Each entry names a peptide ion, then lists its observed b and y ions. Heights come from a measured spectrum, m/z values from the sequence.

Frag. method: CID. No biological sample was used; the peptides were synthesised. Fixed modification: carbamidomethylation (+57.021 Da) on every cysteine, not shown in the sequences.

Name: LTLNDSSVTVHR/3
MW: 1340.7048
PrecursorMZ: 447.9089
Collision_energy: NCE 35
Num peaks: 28
156.59 1 y2++
175.12 2 y1
206.13 1 y3++
215.14 15 b2
256.65 2 y4++
306.18 1 y5++
312.18 3 y2
328.22 1 b3
349.70 1 y6++
393.22 4 y7++
411.25 4 y3
442.27 44 b4
507.75 19 y9++
512.29 9 y4
557.29 2 b5
564.29 100 y10++
584.30 2 b11++
611.36 2 y5
614.82 49 y11++
644.33 1 b6
698.39 1 y6
731.36 1 b7
785.43 1 y7
830.43 1 b8
900.45 1 y8
931.47 1 b9
1014.50 1 y9
1030.54 1 b10

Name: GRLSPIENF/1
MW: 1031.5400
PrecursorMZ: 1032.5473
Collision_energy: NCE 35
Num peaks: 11
327.21 1 b3
409.17 5 y3
414.25 10 b4
522.26 3 y4
619.31 43 y5
624.38 9 b6
706.34 6 y6
753.43 100 b7
819.42 28 y7
867.47 67 b8
975.53 8 y8

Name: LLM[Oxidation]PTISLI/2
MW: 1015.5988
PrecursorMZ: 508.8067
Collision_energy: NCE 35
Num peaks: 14
227.18 1 b2
245.19 5 y2
332.22 54 y3
374.21 12 b3
445.30 4 y4
471.26 5 b4
546.35 1 y5
572.31 4 b5
643.40 21 y6
685.40 100 b6
772.43 9 b7
790.44 1 y7
885.51 37 b8
903.52 1 y8

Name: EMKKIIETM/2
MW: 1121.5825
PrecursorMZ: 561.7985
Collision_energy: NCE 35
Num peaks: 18
251.11 54 y2
259.14 1 b4++
261.09 5 b2
372.23 1 b6++
380.15 16 y3
389.19 5 b3
431.76 12 y7++
487.27 23 b8++
493.23 9 y4
497.28 100 y8++
517.28 8 b4
606.32 5 y5
630.36 11 b5
734.41 27 y6
743.45 19 b6
862.51 19 y7
872.49 29 b7
973.54 11 b8

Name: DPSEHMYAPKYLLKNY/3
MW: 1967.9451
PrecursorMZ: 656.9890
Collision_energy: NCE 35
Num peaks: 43
212.61 1 y3++
213.09 3 b2
269.16 3 y4++
296.12 23 y2
300.12 4 b3
349.13 1 b6++
407.23 8 y6++
424.22 15 y3
429.16 8 b4
430.67 3 b7++
466.18 6 b8++
471.28 2 y7++
519.80 23 y8++
537.30 19 y4
555.32 13 y9++
566.22 11 b5
578.76 8 b10++
636.85 16 y10++
650.39 1 y5
660.29 3 b11++
697.26 10 b6
702.37 31 y11++
716.83 19 b12++
770.90 89 y12++
773.37 34 b13++
813.45 39 y6
835.42 45 y13++
837.42 100 b14++
860.32 19 b7
878.94 69 y14++
894.44 12 b15++
927.47 2 y15++
931.36 54 b8
941.55 5 y7
1028.41 2 b9
1038.60 11 y8
1109.64 5 y9
1156.51 3 b10
1272.70 3 y10
1319.57 1 b11
1403.74 1 y11
1432.66 2 b12
1545.74 1 b13

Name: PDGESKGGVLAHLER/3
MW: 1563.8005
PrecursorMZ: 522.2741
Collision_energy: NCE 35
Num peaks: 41
152.58 1 y2++
175.12 7 y1
209.13 2 y3++
213.09 11 b2
270.11 2 b3
277.66 23 y4++
304.16 5 y2
313.17 13 y5++
336.15 1 b7++
369.72 13 y6++
399.15 12 b4
414.20 6 b9++
417.25 23 y3
419.25 3 y7++
470.74 8 b10++
476.27 19 y9++
486.18 7 b5
506.26 9 b11++
540.32 7 y10++
554.30 34 y4
574.79 13 b12++
583.84 20 y11++
614.28 8 b6
625.34 33 y5
631.33 7 b13++
648.36 5 y12++
671.30 2 b7
676.87 100 y13++
695.85 15 b14++
728.32 3 b8
734.38 82 y14++
738.43 15 y6
827.39 6 b9
837.49 2 y7
894.52 2 y8
940.47 4 b10
951.54 9 y9
1011.51 6 b11
1079.63 1 y10
1148.57 1 b12
1166.66 1 y11

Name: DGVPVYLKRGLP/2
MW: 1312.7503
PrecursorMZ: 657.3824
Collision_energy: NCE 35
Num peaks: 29
229.15 1 y2
272.12 3 b3
286.18 1 y3
342.23 1 y6++
369.18 1 b4
423.76 3 y7++
436.75 1 b8++
442.28 4 y4
468.25 1 b5
473.30 6 y8++
514.80 1 b9++
521.82 100 y9++
543.31 1 b10++
570.37 6 y5
571.36 3 y10++
599.85 50 b11++
599.87 50 y11++
631.31 2 b6
683.46 5 y6
744.39 2 b7
846.52 12 y7
872.49 1 b8
945.59 3 y8
1028.59 1 b9
1042.64 19 y9
1085.61 1 b10
1141.71 1 y10
1198.69 2 b11
1198.73 2 y11

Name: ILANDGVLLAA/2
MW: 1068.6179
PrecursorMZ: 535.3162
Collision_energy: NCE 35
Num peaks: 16
161.09 15 y2
227.18 17 b2
274.18 13 y3
298.21 11 b3
387.26 64 y4
412.26 8 b4
486.33 1 y5
527.28 11 b5
543.35 4 y6
658.38 12 y7
683.37 44 b7
796.46 29 b8
843.46 5 y9
909.54 100 b9
956.54 7 y10
980.58 18 b10

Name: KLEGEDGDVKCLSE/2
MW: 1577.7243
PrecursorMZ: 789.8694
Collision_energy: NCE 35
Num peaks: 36
235.09 2 y2
242.19 2 b2
348.18 2 y3
365.17 1 b7++
371.23 10 b3
425.70 1 y7++
428.25 2 b4
454.21 1 y8++
472.22 3 b9++
508.21 18 y4
536.27 1 b10++
557.29 16 b5
576.25 1 y10++
604.76 2 y11++
616.28 26 b11++
636.30 35 y5
669.28 1 y12++
672.32 100 b6
672.83 100 b12++
716.34 48 b13++
725.82 15 y13++
729.34 4 b7
735.37 68 y6
844.37 84 b8
850.40 2 y7
907.42 47 y8
943.44 72 b9
1022.45 16 y9
1071.53 60 b10
1151.49 3 y10
1208.51 26 y11
1231.56 6 b11
1337.55 16 y12
1344.65 5 b12
1431.68 1 b13
1450.64 11 y13

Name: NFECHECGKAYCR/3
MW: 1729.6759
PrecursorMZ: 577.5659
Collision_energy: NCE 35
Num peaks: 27
175.12 1 y1
262.12 7 b2
335.15 1 y2
344.63 1 b5++
349.18 1 y5++
377.69 2 y6++
391.16 6 b3
409.15 1 b6++
457.70 8 y7++
498.21 6 y3
522.22 6 y8++
551.19 4 b4
569.25 100 y4
590.75 4 y9++
617.24 4 b10++
670.77 20 y10++
688.25 3 b5
697.35 1 y5
698.77 1 b11++
735.29 59 y11++
754.37 1 y6
808.82 1 y12++
817.29 2 b6
914.40 1 y7
977.32 1 b7
1034.35 1 b8
1043.44 1 y8

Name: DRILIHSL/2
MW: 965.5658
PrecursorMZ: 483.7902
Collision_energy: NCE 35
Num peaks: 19
219.13 15 y2
235.14 1 y4++
249.66 1 b4++
272.14 3 b2
291.68 1 y5++
306.20 1 b5++
348.23 1 y6++
356.19 21 y3
374.73 73 b6++
385.22 2 b3
418.24 100 b7++
426.28 58 y7++
469.28 5 y4
498.30 13 b4
582.36 2 y5
611.39 80 b5
695.45 3 y6
748.45 30 b6
835.48 1 b7

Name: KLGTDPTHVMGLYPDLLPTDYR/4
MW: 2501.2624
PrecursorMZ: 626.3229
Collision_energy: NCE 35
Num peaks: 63
175.12 1 y1
227.11 1 y3++
242.19 1 b2
258.14 1 b5++
284.15 1 b8+++
299.21 1 b3
317.17 1 b9+++
326.16 21 y5++
338.18 7 y2
357.20 1 b7++
360.86 1 b10+++
382.70 3 y6++
400.26 1 b4
417.56 1 b12+++
439.24 1 y7++
453.21 2 y3
475.26 1 b9++
496.76 1 y8++
504.26 1 b14+++
515.28 1 b5
545.28 5 y9++
554.26 5 y4
569.29 4 b11++
597.30 3 y15+++
612.34 13 b6
617.99 3 b17+++
625.83 1 b12++
626.81 1 y10++
630.99 1 y16+++
650.34 2 b18+++
651.31 64 y5
663.34 2 y17+++
683.36 2 y11++
701.68 1 y18+++
707.36 11 b13++
713.38 2 b7
722.37 2 b20+++
735.36 1 y19+++
755.89 1 b14++
764.39 4 y6
777.39 1 y13++
792.06 1 y21+++
813.40 35 b15++
850.44 1 b8
869.95 100 b16++
877.48 1 y7
895.45 1 y15++
926.49 48 b17++
949.51 1 b9
975.01 1 b18++
992.50 1 y8
994.50 1 y17++
1025.54 1 b19++
1080.55 1 b10
1089.56 1 y9
1102.54 1 y19++
1137.57 1 b11
1164.58 1 b21++
1187.59 1 y21++
1250.66 1 b12
1252.62 1 y10
1413.72 1 b13
1510.77 1 b14